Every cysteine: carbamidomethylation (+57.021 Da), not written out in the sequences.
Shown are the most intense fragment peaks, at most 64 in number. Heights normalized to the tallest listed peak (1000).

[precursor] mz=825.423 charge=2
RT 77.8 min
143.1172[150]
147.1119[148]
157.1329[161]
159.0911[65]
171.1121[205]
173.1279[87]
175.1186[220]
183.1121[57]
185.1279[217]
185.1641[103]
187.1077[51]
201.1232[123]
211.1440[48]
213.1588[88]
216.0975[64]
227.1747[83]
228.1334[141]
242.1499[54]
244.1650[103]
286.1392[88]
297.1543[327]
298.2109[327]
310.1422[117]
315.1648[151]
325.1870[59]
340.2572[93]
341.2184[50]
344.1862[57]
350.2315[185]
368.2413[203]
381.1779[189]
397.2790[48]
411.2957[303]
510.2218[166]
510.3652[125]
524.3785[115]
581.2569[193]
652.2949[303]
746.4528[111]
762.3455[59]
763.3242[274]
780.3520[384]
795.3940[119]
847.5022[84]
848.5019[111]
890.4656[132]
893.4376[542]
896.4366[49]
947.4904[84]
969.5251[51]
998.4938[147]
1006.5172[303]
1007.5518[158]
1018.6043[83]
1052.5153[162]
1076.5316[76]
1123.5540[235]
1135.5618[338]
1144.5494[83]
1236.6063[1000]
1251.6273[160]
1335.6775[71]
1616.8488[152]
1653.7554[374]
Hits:
* VAGSVTELIQAAEAM(diox)K, probability 90%
PTMs: dioxidation on M15; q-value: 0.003; Protein: Talin-1 (TLN1, Q9Y490); Precursor neutral mass: 1648.831 Da; Order not fixed by the main ion series: V1-A2
Ions assigned:
y1: 147.1119
y2: 310.1422
y3: 381.1779
y4: 510.2218
y5: 581.2569
y6: 652.2949
y7: 780.3520
y8: 893.4376
y9: 1006.5172
y10: 1135.5618
y11: 1236.6063
y12: 1335.6775
b2: 171.1121
b3: 228.1334
b4: 315.1648
y7-H2O: 762.3455
y7-NH3: 763.3242
b4-H2O: 297.1543
a2: 143.1172
internal VT-CO: 173.1279
internal VT-H2O: 183.1121
internal SV: 187.1077
internal VT: 201.1232
internal AGS: 216.0975
internal LI: 227.1747
internal IQ: 242.1499

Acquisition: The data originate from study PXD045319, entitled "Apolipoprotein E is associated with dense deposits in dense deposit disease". The sample comes from Homo sapiens. Enzyme used for proteolysis: trypsin.